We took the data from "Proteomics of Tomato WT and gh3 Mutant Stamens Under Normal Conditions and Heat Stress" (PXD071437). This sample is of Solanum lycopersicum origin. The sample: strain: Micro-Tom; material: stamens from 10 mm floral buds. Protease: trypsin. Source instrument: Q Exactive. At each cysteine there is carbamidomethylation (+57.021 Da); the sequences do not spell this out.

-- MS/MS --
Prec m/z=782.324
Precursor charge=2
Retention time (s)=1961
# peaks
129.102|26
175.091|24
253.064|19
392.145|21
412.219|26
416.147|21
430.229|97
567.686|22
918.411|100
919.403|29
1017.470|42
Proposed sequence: MADNDVEEETPADK - 0.60
Peak assignments: y1-H2O = 129.102, a2 = 175.091, y4-H2O = 412.219, y4 = 430.229, y8 = 918.411, y9 = 1017.470